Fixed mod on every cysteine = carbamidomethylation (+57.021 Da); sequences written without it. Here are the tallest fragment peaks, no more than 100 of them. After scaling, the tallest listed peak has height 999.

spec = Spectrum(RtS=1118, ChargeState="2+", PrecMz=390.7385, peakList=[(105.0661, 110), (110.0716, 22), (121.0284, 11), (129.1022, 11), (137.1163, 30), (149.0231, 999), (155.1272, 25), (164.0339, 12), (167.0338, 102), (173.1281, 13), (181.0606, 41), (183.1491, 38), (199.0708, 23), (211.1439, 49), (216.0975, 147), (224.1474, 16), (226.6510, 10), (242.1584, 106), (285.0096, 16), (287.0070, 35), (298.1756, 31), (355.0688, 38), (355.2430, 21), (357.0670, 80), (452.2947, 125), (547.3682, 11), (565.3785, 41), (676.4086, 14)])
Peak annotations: 155.1272 y(1), 242.1584 y(2), 355.2430 y(3), 452.2947 y(4), 226.6510 y(4)^2+, 565.3785 y(5), 216.0975 b(2), 137.1163 y(1)-18, 224.1474 y(2)-18, 547.3682 y(5)-18, 676.4086 y(6)-17, 199.0708 b(2)-17, 298.1756 PLS internal
What it could be:
  SQIPLSK[+8.0142] (prob. 0.99)
Molecular formula: C28[13C]6H61N7[15N]2O11
Precursor mass error: -1.0 ppm
Bonds covered: 5 of 6
From protein: X-ray repair cross-complementing protein 5 (XRCC5, P13010)
Observed mass: 779.462 Da
Order taken from the database: S1-Q2

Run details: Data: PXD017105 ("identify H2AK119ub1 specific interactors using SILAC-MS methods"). The sample was prepared from Homo sapiens. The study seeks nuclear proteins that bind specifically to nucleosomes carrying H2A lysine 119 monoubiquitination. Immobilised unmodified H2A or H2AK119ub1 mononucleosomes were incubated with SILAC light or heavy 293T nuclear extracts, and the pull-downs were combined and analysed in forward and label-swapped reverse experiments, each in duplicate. SILAC-labelled 293T nuclear extract; pull-down with biotinylated H2A or H2AK119ub1 mononucleosomes on streptavidin beads; light and heavy eluates combined, in-gel digested; nano-LC-MS/MS on Easy nLC 1000 with Q Exactive. Experimental condition: strain: HEK293T; material: nuclear extract pull-down; extract: mononucleosome pull-down, in-gel digest; bait: H2AK119ub1 mononucleosome and unmodified H2A mononucleosome mixed. The peptides come from proteins digested with trypsin. Note that the data were acquired on Q Exactive with HCD fragmentation.